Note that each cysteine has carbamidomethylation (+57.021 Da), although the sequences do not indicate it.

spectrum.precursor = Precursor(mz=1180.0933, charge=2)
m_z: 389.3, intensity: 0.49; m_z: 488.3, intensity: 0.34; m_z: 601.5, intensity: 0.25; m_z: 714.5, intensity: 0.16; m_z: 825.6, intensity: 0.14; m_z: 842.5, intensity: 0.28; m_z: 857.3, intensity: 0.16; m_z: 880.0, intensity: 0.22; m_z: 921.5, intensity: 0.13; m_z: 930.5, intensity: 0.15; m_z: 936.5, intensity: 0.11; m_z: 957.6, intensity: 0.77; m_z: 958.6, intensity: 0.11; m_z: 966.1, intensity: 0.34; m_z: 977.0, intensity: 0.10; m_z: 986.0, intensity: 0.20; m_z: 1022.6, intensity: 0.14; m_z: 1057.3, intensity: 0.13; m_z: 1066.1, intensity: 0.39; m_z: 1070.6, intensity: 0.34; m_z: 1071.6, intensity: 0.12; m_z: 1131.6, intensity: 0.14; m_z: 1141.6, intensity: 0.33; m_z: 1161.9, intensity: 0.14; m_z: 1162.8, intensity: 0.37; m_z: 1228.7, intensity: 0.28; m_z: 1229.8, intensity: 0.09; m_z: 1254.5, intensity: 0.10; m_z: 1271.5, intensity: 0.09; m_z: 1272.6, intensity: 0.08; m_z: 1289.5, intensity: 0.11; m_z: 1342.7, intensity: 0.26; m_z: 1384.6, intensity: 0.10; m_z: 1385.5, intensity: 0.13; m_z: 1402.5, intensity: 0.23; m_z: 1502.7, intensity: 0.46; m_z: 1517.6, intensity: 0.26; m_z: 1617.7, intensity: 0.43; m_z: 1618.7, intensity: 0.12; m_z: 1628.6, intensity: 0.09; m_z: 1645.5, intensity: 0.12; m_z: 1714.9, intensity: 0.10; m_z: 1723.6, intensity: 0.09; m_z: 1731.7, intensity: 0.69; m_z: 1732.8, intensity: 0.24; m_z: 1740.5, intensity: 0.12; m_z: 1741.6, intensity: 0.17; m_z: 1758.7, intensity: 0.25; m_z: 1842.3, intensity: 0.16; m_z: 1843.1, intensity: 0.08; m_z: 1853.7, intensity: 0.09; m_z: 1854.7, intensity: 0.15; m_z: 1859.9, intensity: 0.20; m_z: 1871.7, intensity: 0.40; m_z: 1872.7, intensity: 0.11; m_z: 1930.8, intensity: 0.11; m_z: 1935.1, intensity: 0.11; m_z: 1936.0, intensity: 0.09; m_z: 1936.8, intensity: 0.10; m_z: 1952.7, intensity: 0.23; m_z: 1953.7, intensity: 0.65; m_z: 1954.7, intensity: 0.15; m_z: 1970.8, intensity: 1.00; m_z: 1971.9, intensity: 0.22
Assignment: IDSLAQNDCNSALDQLLVLEK, high
Elemental formula: C99H167N27O37S | Calculated mass: 2358.1737 Da | Mass error: -0.7 ppm | Bond coverage: 17 of 20 | Protein match: 26S proteasome regulatory subunit RPN5 (RPN5, Q12250) | Observed mass: 2358.172 Da | Residues whose order the peaks leave open: I1-D2, L19-K21
Fragment annotation:
y3	389.3
y4	488.3
y5	601.5
y6	714.5
y7	842.5
y8	957.6
y9	1070.6
y10	1141.6
y11	1228.7
y12	1342.7
y13	1502.7
y14	1617.7
y15	1731.7
y16	1859.9
y16^2+	930.5
y17	1930.8
y17^2+	966.1
y18^2+	1022.6
y19^2+	1066.1
b8	857.3
b10	1131.6
b12	1289.5
b13	1402.5
b14	1517.6
b15	1645.5
b16	1758.7
b17	1871.7
b18	1970.8
y7-17	825.6
y15-17	1714.9
y16-18^2+	921.5
b12-18	1271.5
b13-18	1384.6
b13-17	1385.5
b15-17	1628.6
b16-17	1741.6
b17-18	1853.7
b17-17	1854.7
y8 13C	958.6
y9 13C	1071.6
y11 13C	1229.8
b12-18 13C	1272.6
y14 13C	1618.7
y15 13C	1732.8
b17 13C	1872.7
b18 13C	1971.9

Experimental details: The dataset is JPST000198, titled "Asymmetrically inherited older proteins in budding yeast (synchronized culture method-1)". In terms of species, the sample is from Saccharomyces cerevisiae. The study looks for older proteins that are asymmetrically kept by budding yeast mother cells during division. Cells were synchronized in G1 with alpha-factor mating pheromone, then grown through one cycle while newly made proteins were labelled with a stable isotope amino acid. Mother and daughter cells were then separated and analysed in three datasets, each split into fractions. Conditions of this sample: material: daughter cells; treatment: alpha-factor synchronization; time: one cell cycle after G1 release; fraction: fraction 1. Proteolysis was carried out with trypsin. Instrument used: LTQ Orbitrap. Fragment m/z values are accurate only to about 0.5.